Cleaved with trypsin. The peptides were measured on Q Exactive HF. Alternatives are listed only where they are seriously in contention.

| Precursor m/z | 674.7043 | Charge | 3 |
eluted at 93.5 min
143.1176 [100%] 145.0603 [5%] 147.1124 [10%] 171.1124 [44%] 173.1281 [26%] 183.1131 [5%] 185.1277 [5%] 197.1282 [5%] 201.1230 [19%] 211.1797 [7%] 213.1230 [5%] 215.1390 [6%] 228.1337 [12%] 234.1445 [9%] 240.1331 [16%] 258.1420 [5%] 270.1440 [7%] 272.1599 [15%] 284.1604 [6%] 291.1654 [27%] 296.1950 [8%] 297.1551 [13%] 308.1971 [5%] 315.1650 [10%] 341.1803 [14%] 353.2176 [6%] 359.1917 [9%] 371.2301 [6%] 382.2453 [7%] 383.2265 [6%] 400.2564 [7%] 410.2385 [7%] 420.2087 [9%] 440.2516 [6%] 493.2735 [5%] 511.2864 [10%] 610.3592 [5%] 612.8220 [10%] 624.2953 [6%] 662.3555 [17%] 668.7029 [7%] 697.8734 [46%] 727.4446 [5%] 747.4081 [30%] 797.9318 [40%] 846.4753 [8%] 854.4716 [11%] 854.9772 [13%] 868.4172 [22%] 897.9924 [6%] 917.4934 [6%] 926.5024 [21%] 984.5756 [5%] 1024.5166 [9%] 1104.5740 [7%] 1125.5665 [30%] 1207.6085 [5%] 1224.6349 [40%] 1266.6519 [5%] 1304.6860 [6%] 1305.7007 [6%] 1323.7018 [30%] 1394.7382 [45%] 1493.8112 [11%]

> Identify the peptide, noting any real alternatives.
GLGSLTVAVVTRPFGFEGSK, 0.99

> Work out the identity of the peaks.
143.1176 → a2
145.0603 → int. GS
147.1124 → y1
171.1124 → b2
173.1281 → int. SL-28
183.1131 → int. SL-18
197.1282 → int. LT-18
201.1230 → int. SL
215.1390 → int. LT
228.1337 → b3
234.1445 → y2
240.1331 → int. LGS-18
258.1420 → int. LGS
272.1599 → int. TVA
291.1654 → y3
297.1551 → b4-18
315.1650 → b4
359.1917 → int. GSLT
371.2301 → int. LGSL
410.2385 → b5-18
420.2087 → y4
511.2864 → b6-18
610.3592 → b7-18
612.8220 → y11^2
624.2953 → y6
662.3555 → y12^2
668.7029 → parent-18^3
697.8734 → y13^2
747.4081 → y14^2
797.9318 → y15^2
854.4716 → y16^2
854.9772 → y16^2 isotope
868.4172 → y8
897.9924 → y17^2
917.4934 → y18-18^2
926.5024 → y18^2
1024.5166 → y9
1125.5665 → y10
1207.6085 → y11-17
1224.6349 → y11
1305.7007 → y12-18
1323.7018 → y12
1394.7382 → y13
1493.8112 → y14

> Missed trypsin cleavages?
Missed cleavages: none.

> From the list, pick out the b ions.
b2, b3 and b4.